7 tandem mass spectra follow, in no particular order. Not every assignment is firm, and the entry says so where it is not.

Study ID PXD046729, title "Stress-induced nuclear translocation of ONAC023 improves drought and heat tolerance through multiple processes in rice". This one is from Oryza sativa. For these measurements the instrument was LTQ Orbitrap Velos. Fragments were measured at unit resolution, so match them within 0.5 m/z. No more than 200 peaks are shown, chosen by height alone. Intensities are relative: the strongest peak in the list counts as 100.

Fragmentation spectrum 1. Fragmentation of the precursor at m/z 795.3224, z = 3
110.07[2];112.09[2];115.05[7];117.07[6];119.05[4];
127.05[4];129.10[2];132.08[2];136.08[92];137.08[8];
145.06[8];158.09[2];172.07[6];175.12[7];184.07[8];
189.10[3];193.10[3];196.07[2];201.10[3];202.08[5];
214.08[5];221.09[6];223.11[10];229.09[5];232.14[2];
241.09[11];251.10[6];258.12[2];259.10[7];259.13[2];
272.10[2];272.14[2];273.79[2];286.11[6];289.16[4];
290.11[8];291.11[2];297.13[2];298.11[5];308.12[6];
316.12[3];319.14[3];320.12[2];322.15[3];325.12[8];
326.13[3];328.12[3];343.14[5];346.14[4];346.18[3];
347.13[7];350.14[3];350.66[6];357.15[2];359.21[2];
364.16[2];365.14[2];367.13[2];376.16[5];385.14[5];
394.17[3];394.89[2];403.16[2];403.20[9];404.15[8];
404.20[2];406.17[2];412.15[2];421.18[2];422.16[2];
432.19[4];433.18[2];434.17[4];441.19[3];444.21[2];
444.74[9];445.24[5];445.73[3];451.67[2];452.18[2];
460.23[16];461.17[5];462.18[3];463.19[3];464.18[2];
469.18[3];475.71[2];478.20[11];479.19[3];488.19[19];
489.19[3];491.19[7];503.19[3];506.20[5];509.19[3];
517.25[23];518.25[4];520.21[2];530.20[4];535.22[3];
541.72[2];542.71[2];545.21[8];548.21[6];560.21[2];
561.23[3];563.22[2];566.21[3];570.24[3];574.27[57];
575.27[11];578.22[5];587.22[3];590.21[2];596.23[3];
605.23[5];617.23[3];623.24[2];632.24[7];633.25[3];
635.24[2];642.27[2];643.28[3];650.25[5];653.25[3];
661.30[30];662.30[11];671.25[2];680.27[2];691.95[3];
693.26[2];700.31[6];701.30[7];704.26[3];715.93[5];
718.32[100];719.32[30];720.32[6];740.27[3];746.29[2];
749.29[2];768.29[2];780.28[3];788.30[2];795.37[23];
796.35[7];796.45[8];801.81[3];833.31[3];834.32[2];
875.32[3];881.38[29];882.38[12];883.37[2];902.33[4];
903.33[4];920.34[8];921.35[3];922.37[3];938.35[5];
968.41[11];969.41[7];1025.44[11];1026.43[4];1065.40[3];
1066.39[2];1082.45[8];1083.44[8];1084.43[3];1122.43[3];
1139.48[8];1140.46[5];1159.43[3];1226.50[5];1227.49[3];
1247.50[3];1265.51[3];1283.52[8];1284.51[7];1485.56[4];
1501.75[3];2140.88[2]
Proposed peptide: (+42.01)-M(+15.99)EQGRGKGMLVGGSS(+79.97)SS(+79.97)GGGGGGR, 85% / (+42.01)-MEQGRGKGM(+15.99)LVGGSSS(+79.97)S(+79.97)GGGGGGR, 5%
Monoisotopic mass: 2382.9447 Da | Error: +0.3 ppm | Cleavages seen: 14 of 23 | Order taken from the database: M1-E2, Q3-G8, M9-L10, S15-S17
Marked peaks (first sequence): 145.06 = y3++ | 175.12 = y1 | 214.08 = y2-H2O | 232.14 = y2 | 272.14 = y3-NH3 | 289.16 = y3 | 319.14 = b2 | 346.14 = y4 | 403.20 = y5 | 460.23 = y6 | 461.17 = y6 isotope | 517.25 = y7 | 518.25 = y7 isotope | 574.27 = b10++ | 661.30 = b19+++ | 700.31 = b6-NH3 | 718.32 = b22+++ | 801.81 = b16-H3PO4++ | 902.33 = b8 | 938.35 = y10 | 1025.44 = y11 | 1026.43 = y11 isotope | 1082.45 = y12 | 1139.48 = y13

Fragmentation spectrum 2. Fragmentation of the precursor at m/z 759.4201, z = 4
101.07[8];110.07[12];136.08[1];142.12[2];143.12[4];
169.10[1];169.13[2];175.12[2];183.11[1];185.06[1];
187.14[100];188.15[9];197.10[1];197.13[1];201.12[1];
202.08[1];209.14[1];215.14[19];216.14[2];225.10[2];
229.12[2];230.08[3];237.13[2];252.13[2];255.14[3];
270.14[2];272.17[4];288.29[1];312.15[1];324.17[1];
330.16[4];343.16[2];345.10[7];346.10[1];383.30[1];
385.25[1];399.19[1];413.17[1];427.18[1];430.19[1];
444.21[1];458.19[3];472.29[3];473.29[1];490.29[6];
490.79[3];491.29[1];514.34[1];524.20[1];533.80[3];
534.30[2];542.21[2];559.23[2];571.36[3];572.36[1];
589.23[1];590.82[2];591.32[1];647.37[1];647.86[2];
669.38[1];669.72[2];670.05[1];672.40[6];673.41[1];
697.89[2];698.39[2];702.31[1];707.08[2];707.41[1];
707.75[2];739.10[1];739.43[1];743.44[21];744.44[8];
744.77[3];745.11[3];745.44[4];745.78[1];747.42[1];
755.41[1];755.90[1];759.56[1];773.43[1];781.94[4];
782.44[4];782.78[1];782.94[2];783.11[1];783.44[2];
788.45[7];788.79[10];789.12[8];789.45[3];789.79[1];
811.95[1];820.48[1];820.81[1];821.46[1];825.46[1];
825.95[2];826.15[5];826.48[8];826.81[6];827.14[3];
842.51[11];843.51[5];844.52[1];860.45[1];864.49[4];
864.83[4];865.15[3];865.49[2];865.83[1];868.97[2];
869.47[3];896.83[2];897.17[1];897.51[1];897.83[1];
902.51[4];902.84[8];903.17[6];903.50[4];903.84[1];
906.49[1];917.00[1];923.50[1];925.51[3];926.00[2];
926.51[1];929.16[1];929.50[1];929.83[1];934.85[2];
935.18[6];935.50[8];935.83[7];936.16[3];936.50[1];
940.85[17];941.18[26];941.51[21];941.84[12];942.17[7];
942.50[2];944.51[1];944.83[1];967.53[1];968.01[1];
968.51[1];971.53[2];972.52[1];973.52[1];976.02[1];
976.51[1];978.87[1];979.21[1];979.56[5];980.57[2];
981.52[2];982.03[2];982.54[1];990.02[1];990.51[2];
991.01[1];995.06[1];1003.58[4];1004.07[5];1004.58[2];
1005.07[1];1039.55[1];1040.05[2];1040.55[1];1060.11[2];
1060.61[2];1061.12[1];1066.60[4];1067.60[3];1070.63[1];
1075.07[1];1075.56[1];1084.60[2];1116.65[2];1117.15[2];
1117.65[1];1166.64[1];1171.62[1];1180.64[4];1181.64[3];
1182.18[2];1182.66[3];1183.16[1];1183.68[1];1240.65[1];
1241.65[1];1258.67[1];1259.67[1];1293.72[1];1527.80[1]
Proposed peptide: unassigned

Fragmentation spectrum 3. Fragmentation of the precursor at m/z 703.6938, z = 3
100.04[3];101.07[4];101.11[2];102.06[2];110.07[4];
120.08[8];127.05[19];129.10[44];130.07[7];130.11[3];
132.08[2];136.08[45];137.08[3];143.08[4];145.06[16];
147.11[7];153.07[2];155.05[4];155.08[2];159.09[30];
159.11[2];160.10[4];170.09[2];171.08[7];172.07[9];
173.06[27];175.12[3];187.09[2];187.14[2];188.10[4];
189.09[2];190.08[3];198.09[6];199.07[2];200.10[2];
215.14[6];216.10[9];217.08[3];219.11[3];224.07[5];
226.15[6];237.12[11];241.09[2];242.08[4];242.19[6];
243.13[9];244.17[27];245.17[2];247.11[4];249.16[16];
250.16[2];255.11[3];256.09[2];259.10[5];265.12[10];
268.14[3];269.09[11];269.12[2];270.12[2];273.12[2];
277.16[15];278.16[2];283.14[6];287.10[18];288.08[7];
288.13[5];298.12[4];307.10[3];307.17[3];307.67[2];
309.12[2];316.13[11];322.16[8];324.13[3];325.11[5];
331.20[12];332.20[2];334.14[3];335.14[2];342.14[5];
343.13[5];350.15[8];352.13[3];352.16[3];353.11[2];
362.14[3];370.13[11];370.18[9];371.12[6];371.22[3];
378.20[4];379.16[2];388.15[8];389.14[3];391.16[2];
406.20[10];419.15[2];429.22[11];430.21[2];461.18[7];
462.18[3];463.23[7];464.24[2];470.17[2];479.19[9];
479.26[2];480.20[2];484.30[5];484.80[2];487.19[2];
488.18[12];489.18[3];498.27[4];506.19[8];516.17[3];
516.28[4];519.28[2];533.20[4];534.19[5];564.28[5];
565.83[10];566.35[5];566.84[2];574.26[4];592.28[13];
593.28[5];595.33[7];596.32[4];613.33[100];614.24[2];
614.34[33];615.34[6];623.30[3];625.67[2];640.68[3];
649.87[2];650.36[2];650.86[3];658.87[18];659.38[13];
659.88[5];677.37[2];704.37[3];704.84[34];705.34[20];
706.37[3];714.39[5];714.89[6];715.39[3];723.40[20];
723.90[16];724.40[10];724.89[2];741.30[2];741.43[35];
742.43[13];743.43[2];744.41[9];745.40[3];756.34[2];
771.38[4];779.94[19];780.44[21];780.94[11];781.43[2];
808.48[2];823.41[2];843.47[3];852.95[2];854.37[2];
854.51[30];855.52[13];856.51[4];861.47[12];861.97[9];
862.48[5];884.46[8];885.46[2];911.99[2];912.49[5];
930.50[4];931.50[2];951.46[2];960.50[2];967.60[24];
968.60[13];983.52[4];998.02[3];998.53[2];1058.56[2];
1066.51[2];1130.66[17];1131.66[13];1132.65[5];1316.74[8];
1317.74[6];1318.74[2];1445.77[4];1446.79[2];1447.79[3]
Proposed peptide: none found

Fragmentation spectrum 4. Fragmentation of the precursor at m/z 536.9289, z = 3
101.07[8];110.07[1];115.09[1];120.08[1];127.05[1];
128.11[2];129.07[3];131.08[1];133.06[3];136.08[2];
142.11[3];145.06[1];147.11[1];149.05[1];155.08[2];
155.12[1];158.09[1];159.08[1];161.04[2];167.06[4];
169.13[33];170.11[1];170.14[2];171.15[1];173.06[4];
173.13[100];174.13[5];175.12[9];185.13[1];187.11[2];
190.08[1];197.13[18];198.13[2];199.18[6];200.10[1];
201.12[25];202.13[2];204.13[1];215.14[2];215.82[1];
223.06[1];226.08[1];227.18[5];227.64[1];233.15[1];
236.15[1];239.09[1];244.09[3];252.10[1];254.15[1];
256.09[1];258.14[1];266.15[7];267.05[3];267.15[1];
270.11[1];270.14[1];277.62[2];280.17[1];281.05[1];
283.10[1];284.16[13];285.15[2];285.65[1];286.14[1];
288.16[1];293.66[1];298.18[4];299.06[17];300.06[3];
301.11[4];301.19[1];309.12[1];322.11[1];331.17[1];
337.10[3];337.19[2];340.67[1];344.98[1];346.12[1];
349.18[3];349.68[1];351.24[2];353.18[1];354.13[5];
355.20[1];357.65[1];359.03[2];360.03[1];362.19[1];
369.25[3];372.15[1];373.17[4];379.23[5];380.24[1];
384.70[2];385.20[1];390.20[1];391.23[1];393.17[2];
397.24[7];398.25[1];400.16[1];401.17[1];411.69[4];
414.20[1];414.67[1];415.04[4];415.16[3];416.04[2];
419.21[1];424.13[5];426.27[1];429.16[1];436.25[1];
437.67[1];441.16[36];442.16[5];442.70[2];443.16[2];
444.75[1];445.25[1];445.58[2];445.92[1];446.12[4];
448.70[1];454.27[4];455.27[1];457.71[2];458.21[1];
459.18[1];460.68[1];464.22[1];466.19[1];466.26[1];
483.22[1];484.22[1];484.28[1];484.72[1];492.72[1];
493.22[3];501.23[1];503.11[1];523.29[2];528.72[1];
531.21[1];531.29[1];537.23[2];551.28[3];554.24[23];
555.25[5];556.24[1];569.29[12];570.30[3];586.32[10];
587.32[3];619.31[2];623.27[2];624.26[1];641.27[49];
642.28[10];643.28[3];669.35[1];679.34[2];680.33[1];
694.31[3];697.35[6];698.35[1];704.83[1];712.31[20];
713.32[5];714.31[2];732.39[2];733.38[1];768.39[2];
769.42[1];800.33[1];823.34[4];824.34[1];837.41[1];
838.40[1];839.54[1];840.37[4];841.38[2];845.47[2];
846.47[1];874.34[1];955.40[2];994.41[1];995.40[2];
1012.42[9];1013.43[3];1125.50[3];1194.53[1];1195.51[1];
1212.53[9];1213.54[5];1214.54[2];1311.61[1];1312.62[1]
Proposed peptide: unassigned

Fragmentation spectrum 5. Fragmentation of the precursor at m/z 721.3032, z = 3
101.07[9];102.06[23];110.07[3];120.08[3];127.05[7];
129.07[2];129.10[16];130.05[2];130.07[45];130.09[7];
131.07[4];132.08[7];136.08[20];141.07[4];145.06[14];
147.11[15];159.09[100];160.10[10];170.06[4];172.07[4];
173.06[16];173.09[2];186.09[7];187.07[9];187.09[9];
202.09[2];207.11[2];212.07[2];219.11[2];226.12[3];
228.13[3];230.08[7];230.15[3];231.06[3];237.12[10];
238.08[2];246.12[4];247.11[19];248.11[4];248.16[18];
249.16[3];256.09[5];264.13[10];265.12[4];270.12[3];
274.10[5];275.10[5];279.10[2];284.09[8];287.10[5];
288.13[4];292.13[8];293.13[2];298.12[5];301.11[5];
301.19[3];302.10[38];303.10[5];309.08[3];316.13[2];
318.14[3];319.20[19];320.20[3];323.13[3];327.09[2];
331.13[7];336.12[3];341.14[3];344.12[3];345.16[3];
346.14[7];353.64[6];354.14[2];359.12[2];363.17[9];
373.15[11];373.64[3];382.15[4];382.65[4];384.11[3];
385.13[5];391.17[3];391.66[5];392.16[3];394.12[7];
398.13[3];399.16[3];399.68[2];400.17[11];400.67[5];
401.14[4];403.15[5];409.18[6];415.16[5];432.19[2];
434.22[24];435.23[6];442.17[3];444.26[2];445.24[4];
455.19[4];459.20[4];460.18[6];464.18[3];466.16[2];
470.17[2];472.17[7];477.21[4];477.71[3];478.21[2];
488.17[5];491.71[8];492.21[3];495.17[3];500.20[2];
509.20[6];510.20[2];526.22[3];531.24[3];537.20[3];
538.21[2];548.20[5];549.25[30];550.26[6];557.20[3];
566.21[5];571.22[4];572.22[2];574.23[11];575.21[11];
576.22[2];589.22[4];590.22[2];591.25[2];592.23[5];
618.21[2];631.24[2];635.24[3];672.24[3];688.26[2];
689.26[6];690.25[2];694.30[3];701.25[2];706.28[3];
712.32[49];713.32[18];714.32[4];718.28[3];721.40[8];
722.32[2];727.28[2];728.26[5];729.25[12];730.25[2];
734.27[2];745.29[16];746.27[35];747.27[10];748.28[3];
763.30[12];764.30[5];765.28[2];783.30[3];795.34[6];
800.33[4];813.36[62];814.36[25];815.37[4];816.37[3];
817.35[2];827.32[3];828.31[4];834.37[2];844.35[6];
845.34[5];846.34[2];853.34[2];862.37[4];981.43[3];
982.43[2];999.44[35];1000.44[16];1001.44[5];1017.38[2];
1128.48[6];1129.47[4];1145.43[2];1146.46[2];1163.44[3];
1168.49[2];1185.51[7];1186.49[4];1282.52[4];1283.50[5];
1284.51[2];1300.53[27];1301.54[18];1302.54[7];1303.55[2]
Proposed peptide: no reliable match

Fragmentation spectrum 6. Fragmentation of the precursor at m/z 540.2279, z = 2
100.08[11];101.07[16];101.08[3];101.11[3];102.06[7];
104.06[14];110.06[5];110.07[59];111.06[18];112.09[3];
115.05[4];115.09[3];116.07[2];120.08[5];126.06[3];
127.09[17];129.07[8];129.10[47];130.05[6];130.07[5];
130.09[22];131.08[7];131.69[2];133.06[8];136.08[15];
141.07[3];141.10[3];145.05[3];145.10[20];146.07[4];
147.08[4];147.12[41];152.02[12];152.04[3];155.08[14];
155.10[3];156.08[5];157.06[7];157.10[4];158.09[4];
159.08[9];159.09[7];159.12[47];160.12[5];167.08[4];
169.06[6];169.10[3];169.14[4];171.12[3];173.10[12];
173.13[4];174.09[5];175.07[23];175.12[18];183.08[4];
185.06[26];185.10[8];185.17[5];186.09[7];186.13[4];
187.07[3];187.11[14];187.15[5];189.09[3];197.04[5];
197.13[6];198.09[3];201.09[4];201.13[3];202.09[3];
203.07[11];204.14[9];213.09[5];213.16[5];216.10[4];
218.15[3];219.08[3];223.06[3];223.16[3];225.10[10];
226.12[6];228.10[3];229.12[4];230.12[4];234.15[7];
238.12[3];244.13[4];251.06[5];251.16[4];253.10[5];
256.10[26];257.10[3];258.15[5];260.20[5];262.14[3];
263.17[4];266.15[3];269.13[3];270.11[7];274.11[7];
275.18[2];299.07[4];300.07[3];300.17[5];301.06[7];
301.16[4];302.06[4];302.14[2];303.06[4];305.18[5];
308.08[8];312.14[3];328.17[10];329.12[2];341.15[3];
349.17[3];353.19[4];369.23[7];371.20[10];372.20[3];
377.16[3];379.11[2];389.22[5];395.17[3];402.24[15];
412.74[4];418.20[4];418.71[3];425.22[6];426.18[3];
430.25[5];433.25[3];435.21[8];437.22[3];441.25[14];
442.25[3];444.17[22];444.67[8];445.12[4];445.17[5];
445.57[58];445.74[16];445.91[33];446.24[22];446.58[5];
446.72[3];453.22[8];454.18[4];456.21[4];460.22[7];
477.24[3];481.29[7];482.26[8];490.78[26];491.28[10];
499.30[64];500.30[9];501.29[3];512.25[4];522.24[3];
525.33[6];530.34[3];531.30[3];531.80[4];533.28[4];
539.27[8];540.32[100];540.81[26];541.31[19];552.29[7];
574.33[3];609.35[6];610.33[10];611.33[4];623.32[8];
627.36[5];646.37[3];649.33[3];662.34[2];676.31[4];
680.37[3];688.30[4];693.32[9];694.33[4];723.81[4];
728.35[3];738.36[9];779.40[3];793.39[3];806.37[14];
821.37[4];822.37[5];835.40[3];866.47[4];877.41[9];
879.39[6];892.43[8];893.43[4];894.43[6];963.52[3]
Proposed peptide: unidentified

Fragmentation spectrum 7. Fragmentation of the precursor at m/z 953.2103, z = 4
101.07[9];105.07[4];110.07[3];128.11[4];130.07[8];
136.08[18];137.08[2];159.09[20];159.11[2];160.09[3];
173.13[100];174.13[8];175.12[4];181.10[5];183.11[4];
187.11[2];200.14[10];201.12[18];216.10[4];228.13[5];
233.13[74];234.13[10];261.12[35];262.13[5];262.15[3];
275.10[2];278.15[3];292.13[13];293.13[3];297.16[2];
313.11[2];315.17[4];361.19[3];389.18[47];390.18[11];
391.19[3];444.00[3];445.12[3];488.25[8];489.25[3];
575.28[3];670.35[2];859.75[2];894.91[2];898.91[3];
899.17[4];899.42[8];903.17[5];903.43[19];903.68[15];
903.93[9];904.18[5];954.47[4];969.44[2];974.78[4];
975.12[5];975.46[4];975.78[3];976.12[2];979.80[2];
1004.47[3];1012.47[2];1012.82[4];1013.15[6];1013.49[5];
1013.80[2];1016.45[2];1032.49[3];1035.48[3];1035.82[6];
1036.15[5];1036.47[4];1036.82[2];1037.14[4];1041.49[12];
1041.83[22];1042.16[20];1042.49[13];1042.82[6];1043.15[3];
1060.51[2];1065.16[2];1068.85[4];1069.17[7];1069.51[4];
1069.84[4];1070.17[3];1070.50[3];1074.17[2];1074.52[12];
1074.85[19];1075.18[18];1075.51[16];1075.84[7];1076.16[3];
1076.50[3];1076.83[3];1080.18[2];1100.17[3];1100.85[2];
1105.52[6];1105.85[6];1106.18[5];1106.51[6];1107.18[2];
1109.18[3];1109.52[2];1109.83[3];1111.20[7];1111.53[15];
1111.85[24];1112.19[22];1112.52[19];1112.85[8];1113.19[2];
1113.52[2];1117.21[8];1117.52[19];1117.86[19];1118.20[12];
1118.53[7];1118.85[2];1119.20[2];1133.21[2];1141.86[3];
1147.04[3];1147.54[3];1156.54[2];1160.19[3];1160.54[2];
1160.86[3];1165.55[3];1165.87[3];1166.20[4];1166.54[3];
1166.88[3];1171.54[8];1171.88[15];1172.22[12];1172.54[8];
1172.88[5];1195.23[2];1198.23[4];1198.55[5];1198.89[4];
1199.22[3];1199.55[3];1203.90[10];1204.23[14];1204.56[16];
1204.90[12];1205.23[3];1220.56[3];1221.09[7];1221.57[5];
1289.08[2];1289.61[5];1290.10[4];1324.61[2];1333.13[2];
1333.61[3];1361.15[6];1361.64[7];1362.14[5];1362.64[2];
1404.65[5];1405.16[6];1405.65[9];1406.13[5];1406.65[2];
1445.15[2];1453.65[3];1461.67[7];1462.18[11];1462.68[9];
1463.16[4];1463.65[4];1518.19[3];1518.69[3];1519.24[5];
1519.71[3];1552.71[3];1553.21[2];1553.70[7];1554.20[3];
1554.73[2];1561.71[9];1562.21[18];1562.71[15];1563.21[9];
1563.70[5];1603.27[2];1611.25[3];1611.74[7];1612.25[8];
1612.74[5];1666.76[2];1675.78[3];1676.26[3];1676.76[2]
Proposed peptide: not identified